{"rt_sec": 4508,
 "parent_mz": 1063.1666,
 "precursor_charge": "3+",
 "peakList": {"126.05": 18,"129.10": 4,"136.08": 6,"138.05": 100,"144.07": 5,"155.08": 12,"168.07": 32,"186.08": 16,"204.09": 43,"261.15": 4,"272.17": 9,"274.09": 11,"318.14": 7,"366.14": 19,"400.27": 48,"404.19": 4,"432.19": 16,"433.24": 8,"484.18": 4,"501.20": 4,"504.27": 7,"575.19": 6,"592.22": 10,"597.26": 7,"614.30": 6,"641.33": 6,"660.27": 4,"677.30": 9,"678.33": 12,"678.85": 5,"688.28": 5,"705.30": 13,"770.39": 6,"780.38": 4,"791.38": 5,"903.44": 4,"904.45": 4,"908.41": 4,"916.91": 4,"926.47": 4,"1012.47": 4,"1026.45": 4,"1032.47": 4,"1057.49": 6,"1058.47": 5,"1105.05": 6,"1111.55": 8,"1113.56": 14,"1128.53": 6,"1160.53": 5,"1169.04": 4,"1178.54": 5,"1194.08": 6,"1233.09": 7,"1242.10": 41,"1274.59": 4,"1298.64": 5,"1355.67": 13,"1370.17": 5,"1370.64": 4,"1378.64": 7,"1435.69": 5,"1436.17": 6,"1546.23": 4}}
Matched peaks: 261.15: y2, 433.24: y4, 504.27: y5, 641.33: y6, 770.39: y7, 926.47: y9, 1111.55: y11, 1355.67: y13, 678.33: y13^2, 1113.56: y21^2, 1242.10: y23^2, 1298.64: y24^2, 1378.64: y25^2, 1435.69: y26^2, 155.08: b2, 318.14: b3, 432.19: b4, 592.22: b5, 705.30: b6, 916.91: b16^2, 129.10: y1-18, 1105.05: y21-17^2, 1233.09: y23-18^2, 575.19: b5-17, 688.28: b6-17, 908.41: b16-17^2, 1058.47: b19-18^2, 404.19: a4, 677.30: a6, 1057.49: precursor-17^3, 136.08: immonium Y
Interpretation: PGYNC[Carbamidomethyl]LPC[Carbamidomethyl]PPRFTGSQPFGQGVEHATANK [confident, 99%]
PTMs: carbamidomethylation on C5 and carbamidomethylation on C8
Formula: C139H207N41O42S2
Calculated monoisotopic mass: 3186.4764 Da
Explained intensity: 39%
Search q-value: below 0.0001
From protein: Thrombospondin-1 (THBS1, P07996)
Protein's organism: Homo sapiens
Observed mass: 3186.478 Da

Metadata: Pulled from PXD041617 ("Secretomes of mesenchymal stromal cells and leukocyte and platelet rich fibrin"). The biological material was derived from Homo sapiens. Conditions of this sample: material: L-PRF conditioned medium; extract: conditioned medium, 3 kDa ultrafiltration. Proteolysis was carried out with trypsin. MS instrument: LTQ Orbitrap Elite | fragmentation: HCD.